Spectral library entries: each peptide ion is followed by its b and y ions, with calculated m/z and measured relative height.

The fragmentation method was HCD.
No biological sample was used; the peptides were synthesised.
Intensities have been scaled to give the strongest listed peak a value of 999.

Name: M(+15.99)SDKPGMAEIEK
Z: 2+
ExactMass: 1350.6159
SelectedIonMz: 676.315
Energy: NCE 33
peaks:
- mz: 147.113
  intensity: 210
  assignment: "y1"
- mz: 235.075
  intensity: 230
  assignment: "b2"
- mz: 276.155
  intensity: 190
  assignment: "y2"
- mz: 350.102
  intensity: 200
  assignment: "b3"
- mz: 389.239
  intensity: 120
  assignment: "y3"
- mz: 417.678
  intensity: 10
  assignment: "b8 2+"
- mz: 437.721
  intensity: 50
  assignment: "y8 2+"
- mz: 478.197
  intensity: 50
  assignment: "b4"
- mz: 482.199
  intensity: 110
  assignment: "b9 2+"
- mz: 501.768
  intensity: 90
  assignment: "y9 2+"
- mz: 518.282
  intensity: 50
  assignment: "y4"
- mz: 538.741
  intensity: 20
  assignment: "b10 2+"
- mz: 559.282
  intensity: 40
  assignment: "y10 2+"
- mz: 589.319
  intensity: 70
  assignment: "y5"
- mz: 602.798
  intensity: 50
  assignment: "y11 2+"
- mz: 720.360
  intensity: 20
  assignment: "y6"
- mz: 763.311
  intensity: 30
  assignment: "b7"
- mz: 777.381
  intensity: 90
  assignment: "y7"
- mz: 834.348
  intensity: 40
  assignment: "b8"
- mz: 874.434
  intensity: 999
  assignment: "y8"
- mz: 963.391
  intensity: 210
  assignment: "b9"
- mz: 1002.529
  intensity: 90
  assignment: "y9"
- mz: 1076.475
  intensity: 80
  assignment: "b10"
- mz: 1117.556
  intensity: 60
  assignment: "y10"
- mz: 1204.588
  intensity: 40
  assignment: "y11"
- mz: 1205.518
  intensity: 60
  assignment: "b11"

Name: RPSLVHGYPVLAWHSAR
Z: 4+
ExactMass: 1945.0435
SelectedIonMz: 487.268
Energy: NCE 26
peaks:
- mz: 235.627
  intensity: 500
  assignment: "y4 2+"
- mz: 328.667
  intensity: 250
  assignment: "y5 2+"
- mz: 333.188
  intensity: 624
  assignment: "y3"
- mz: 345.706
  intensity: 624
  assignment: "b6 2+"
- mz: 364.185
  intensity: 125
  assignment: "y6 2+"
- mz: 374.217
  intensity: 749
  assignment: "b7 2+"
- mz: 420.727
  intensity: 125
  assignment: "y7 2+"
- mz: 454.277
  intensity: 250
  assignment: "b4"
- mz: 455.748
  intensity: 874
  assignment: "b8 2+"
- mz: 465.242
  intensity: 375
  assignment: "y12 3+"
- mz: 470.247
  intensity: 999
  assignment: "y4"
- mz: 504.275
  intensity: 250
  assignment: "b9 2+"
- mz: 518.788
  intensity: 999
  assignment: "y9 2+"
- mz: 553.346
  intensity: 749
  assignment: "b5"
- mz: 553.809
  intensity: 874
  assignment: "b10 2+"
- mz: 610.351
  intensity: 749
  assignment: "b11 2+"
- mz: 628.830
  intensity: 375
  assignment: "y11 2+"
- mz: 645.870
  intensity: 874
  assignment: "b12 2+"
- mz: 656.326
  intensity: 500
  assignment: "y5"
- mz: 727.363
  intensity: 375
  assignment: "y6"
- mz: 840.448
  intensity: 250
  assignment: "y7"
- mz: 910.489
  intensity: 250
  assignment: "b8"

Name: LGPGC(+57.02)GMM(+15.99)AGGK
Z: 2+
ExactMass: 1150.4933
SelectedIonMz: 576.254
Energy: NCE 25
peaks:
- mz: 171.113
  intensity: 20
  assignment: "b2"
- mz: 204.134
  intensity: 10
  assignment: "y2"
- mz: 261.156
  intensity: 20
  assignment: "y3"
- mz: 325.187
  intensity: 20
  assignment: "b4"
- mz: 332.193
  intensity: 10
  assignment: "y4"
- mz: 479.228
  intensity: 10
  assignment: "y5"
- mz: 485.218
  intensity: 30
  assignment: "b5"
- mz: 491.201
  intensity: 999
  assignment: "y10 2+"
- mz: 519.712
  intensity: 320
  assignment: "y11 2+"
- mz: 667.290
  intensity: 70
  assignment: "y7"
- mz: 827.321
  intensity: 40
  assignment: "y8"
- mz: 884.342
  intensity: 50
  assignment: "y9"
- mz: 981.395
  intensity: 40
  assignment: "y10"
- mz: 1038.417
  intensity: 20
  assignment: "y11"

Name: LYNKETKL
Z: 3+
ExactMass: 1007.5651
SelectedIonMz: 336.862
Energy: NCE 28
peaks:
- mz: 132.102
  intensity: 406
  assignment: "y1"
- mz: 260.197
  intensity: 312
  assignment: "y2"
- mz: 277.155
  intensity: 31
  assignment: "b2"
- mz: 309.695
  intensity: 125
  assignment: "y5 2+"
- mz: 361.245
  intensity: 343
  assignment: "y3"
- mz: 366.716
  intensity: 531
  assignment: "y6 2+"
- mz: 439.243
  intensity: 156
  assignment: "b7 2+"
- mz: 448.248
  intensity: 999
  assignment: "y7 2+"
- mz: 490.287
  intensity: 312
  assignment: "y4"
- mz: 618.382
  intensity: 749
  assignment: "y5"
- mz: 732.425
  intensity: 531
  assignment: "y6"

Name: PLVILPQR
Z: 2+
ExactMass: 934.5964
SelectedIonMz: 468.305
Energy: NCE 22
peaks:
- mz: 175.119
  intensity: 20
  assignment: "y1"
- mz: 211.144
  intensity: 749
  assignment: "b2"
- mz: 310.213
  intensity: 470
  assignment: "b3"
- mz: 363.237
  intensity: 20
  assignment: "y6 2+"
- mz: 400.230
  intensity: 380
  assignment: "y3"
- mz: 419.779
  intensity: 10
  assignment: "y7 2+"
- mz: 423.297
  intensity: 200
  assignment: "b4"
- mz: 513.314
  intensity: 350
  assignment: "y4"
- mz: 536.381
  intensity: 150
  assignment: "b5"
- mz: 626.398
  intensity: 689
  assignment: "y5"
- mz: 725.467
  intensity: 999
  assignment: "y6"
- mz: 838.551
  intensity: 150
  assignment: "y7"

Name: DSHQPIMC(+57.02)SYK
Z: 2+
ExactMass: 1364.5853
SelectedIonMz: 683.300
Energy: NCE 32
peaks:
- mz: 147.113
  intensity: 120
  assignment: "y1"
- mz: 310.176
  intensity: 90
  assignment: "y2"
- mz: 340.125
  intensity: 320
  assignment: "b3"
- mz: 397.208
  intensity: 90
  assignment: "y3"
- mz: 468.184
  intensity: 400
  assignment: "b4"
- mz: 557.239
  intensity: 160
  assignment: "y4"
- mz: 582.270
  intensity: 130
  assignment: "y9 2+"
- mz: 625.786
  intensity: 40
  assignment: "y10 2+"
- mz: 678.321
  intensity: 50
  assignment: "b6"
- mz: 688.279
  intensity: 150
  assignment: "y5"
- mz: 801.363
  intensity: 40
  assignment: "y6"
- mz: 809.361
  intensity: 30
  assignment: "b7"
- mz: 898.416
  intensity: 999
  assignment: "y7"
- mz: 969.392
  intensity: 20
  assignment: "b8"
- mz: 1026.475
  intensity: 90
  assignment: "y8"
- mz: 1056.424
  intensity: 20
  assignment: "b9"

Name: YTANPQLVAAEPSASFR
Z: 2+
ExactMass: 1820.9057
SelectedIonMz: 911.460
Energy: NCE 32
peaks:
- mz: 175.119
  intensity: 60
  assignment: "y1"
- mz: 265.118
  intensity: 210
  assignment: "b2"
- mz: 322.187
  intensity: 30
  assignment: "y2"
- mz: 336.155
  intensity: 40
  assignment: "b3"
- mz: 409.219
  intensity: 50
  assignment: "y3"
- mz: 450.198
  intensity: 160
  assignment: "b4"
- mz: 480.257
  intensity: 20
  assignment: "y4"
- mz: 547.251
  intensity: 100
  assignment: "b5"
- mz: 567.289
  intensity: 20
  assignment: "y5"
- mz: 664.341
  intensity: 789
  assignment: "y6"
- mz: 675.310
  intensity: 40
  assignment: "b6"
- mz: 686.865
  intensity: 130
  assignment: "y13 2+"
- mz: 788.394
  intensity: 50
  assignment: "b7"
- mz: 793.384
  intensity: 240
  assignment: "y7"
- mz: 864.421
  intensity: 400
  assignment: "y8"
- mz: 887.462
  intensity: 40
  assignment: "b8"
- mz: 935.458
  intensity: 999
  assignment: "y9"
- mz: 1034.526
  intensity: 749
  assignment: "y10"
- mz: 1147.611
  intensity: 400
  assignment: "y11"
- mz: 1275.669
  intensity: 100
  assignment: "y12"
- mz: 1372.722
  intensity: 609
  assignment: "y13"
- mz: 1486.765
  intensity: 40
  assignment: "y14"
- mz: 1557.802
  intensity: 30
  assignment: "y15"

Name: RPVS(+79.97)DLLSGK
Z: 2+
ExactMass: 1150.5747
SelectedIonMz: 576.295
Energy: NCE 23
peaks:
- mz: 147.113
  intensity: 120
  assignment: "y1"
- mz: 204.134
  intensity: 250
  assignment: "y2"
- mz: 254.161
  intensity: 999
  assignment: "b2"
- mz: 291.166
  intensity: 669
  assignment: "y3"
- mz: 353.230
  intensity: 170
  assignment: "b3"
- mz: 404.250
  intensity: 150
  assignment: "y4"
- mz: 517.334
  intensity: 450
  assignment: "y5"
- mz: 632.361
  intensity: 160
  assignment: "y6"
- mz: 635.255
  intensity: 350
  assignment: "b5"
- mz: 748.339
  intensity: 230
  assignment: "b6"
- mz: 799.360
  intensity: 400
  assignment: "y7"
- mz: 861.423
  intensity: 609
  assignment: "b7"
- mz: 898.428
  intensity: 410
  assignment: "y8"
- mz: 948.455
  intensity: 180
  assignment: "b8"
- mz: 995.481
  intensity: 90
  assignment: "y9"
- mz: 1005.477
  intensity: 100
  assignment: "b9"

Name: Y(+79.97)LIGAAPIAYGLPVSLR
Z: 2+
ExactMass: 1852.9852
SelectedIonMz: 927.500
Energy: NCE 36
peaks:
- mz: 175.119
  intensity: 80
  assignment: "y1"
- mz: 288.203
  intensity: 20
  assignment: "y2"
- mz: 357.121
  intensity: 170
  assignment: "b2"
- mz: 375.235
  intensity: 50
  assignment: "y3"
- mz: 470.205
  intensity: 50
  assignment: "b3"
- mz: 527.227
  intensity: 40
  assignment: "b4"
- mz: 571.356
  intensity: 290
  assignment: "y5"
- mz: 598.264
  intensity: 40
  assignment: "b5"
- mz: 669.301
  intensity: 30
  assignment: "b6"
- mz: 684.440
  intensity: 30
  assignment: "y6"
- mz: 741.462
  intensity: 200
  assignment: "y7"
- mz: 904.525
  intensity: 200
  assignment: "y8"
- mz: 975.562
  intensity: 250
  assignment: "y9"
- mz: 1088.646
  intensity: 60
  assignment: "y10"
- mz: 1185.699
  intensity: 999
  assignment: "y11"
- mz: 1256.736
  intensity: 250
  assignment: "y12"
- mz: 1327.773
  intensity: 70
  assignment: "y13"
- mz: 1384.795
  intensity: 270
  assignment: "y14"